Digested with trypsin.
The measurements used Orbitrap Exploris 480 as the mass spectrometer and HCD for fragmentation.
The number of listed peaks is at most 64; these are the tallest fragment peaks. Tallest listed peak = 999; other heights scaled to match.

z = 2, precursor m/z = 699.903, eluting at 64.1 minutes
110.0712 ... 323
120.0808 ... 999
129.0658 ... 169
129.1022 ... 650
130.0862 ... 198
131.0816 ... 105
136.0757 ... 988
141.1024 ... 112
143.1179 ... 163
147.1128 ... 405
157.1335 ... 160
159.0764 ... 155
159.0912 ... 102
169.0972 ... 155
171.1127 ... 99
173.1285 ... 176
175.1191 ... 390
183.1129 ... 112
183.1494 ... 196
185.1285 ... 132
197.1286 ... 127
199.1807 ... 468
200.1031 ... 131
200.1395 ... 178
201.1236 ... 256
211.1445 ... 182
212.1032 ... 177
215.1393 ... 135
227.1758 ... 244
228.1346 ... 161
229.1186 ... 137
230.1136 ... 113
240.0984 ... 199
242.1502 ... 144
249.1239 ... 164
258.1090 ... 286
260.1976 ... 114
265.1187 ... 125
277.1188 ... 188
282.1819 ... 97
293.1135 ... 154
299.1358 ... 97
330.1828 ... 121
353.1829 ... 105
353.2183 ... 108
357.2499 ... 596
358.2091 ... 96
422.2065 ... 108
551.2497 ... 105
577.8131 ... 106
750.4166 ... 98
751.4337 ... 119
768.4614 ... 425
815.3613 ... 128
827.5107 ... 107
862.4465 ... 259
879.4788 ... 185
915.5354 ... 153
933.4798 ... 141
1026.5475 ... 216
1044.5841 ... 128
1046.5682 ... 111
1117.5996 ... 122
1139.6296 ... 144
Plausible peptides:
* LLQEFPNSIPLK, 99%
Calculated monoisotopic mass: 1397.7919 Da
Intensity explained: 36%
Bond coverage: 7 of 11
Residues the ladder does not order: P6-I9
What each peak is:
m/z 147.11: y1
m/z 260.20: y2
m/z 357.25: y3
m/z 768.46: y7
m/z 915.54: y8
m/z 1044.58: y9
m/z 227.18: b2
m/z 1139.63: b10
m/z 129.10: y1-H2O
m/z 130.09: y1-NH3
m/z 751.43: y7-NH3
m/z 577.81: y10-H2O++
m/z 199.18: a2
m/z 299.14: int(PNS)
m/z 120.08: immonium F